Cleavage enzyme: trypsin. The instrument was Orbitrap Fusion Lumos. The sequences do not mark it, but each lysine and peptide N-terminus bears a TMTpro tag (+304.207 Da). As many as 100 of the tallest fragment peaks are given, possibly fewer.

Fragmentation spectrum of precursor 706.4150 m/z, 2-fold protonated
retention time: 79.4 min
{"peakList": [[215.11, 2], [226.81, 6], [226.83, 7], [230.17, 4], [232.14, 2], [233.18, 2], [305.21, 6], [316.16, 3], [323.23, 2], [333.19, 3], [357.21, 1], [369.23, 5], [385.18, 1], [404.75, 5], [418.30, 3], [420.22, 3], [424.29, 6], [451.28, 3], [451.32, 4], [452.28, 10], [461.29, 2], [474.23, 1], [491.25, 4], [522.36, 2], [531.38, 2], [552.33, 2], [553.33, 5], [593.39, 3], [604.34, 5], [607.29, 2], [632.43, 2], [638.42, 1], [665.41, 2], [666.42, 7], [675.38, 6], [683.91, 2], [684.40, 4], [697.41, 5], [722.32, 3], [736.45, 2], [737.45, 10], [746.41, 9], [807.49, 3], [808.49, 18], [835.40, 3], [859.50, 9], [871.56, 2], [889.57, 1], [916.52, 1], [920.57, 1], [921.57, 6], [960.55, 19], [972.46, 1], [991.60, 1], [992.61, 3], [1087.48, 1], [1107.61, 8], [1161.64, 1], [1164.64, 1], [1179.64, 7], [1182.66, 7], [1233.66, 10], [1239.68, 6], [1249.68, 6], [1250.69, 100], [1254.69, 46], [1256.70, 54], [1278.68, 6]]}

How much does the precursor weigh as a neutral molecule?
M = (m/z − 1.00728) × 2 = 1410.815 Da.

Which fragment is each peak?
232.14 y2 +GR, 333.19 y3 +T, 420.22 y4 +S, 491.25 y5 +A, 604.34 y6 +L, 675.38 y7 +A, 746.41 y8 +A, 859.50 y9 +L, 960.55 y10 +T, 452.28 b1 +F, 553.33 b2 +T, 666.42 b3 +L, 737.45 b4 +A, 808.49 b5 +A, 921.57 b6 +L, 992.61 b7 +A, 215.11 y2-17, 316.16 y3-17, 474.23 y5-17, 424.29 a1, 638.42 a3, 697.41 parent-18^2, 357.21 int TLAA, 305.21 cleaved tag

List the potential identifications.
FTLAALASTGR, 99%

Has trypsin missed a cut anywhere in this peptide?
Missed cleavages: none.

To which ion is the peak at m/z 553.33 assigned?
m/z: 553.33 | Ion: b2 | Description: the first 2 residues (FT), charge 1+

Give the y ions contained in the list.
y2, y3, y4, y5, y6, y7, y8, y9 and y10.